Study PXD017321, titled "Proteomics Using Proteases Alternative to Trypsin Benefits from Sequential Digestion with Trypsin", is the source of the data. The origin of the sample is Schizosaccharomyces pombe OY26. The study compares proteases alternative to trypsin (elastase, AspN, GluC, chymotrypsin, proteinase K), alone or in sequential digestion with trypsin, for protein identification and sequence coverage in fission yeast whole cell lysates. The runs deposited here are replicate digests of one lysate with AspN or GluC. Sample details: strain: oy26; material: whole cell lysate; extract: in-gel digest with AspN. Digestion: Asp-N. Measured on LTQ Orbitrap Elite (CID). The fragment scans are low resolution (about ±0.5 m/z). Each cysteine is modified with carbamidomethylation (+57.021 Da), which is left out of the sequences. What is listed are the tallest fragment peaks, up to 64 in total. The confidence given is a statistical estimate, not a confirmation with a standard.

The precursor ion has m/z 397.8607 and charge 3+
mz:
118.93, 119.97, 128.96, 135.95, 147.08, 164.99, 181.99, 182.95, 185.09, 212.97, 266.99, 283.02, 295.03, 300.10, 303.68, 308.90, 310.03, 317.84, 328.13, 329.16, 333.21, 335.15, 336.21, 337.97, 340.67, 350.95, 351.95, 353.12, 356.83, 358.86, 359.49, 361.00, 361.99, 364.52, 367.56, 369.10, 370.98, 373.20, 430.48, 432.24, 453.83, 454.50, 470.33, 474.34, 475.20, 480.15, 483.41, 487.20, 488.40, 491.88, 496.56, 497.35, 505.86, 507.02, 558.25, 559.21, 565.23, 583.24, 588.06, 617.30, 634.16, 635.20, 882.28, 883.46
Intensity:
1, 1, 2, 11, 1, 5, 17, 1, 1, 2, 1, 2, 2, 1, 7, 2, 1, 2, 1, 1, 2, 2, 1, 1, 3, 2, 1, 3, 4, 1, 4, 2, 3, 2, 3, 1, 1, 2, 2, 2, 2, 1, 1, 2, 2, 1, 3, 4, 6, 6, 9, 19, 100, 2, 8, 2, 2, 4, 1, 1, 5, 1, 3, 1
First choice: DKENFKTFY
Conf.: 99%
PTMs: none
Calculated mass: 1190.5608 Da
Mass error: -0.4 ppm
Intensity explained: 56%
Bond coverage: 4 of 8
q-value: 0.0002
Protein match: Heat shock protein 90 homolog (swo1, P41887)
Species: Schizosaccharomyces pombe
Precursor neutral mass: 1190.560 Da
Residues whose order the peaks leave open: D1-N4, K6-T7
Peak assignments: imm. Y (135.95) | y1 (181.99) | y5^2 (353.12) | b7^2 (432.24) | b4 (487.20) | b8-18^2 (496.56) | b8^2 (505.86) | y4 (558.25) | y4 13C (559.21) | b5 (634.16) | b5 13C (635.20)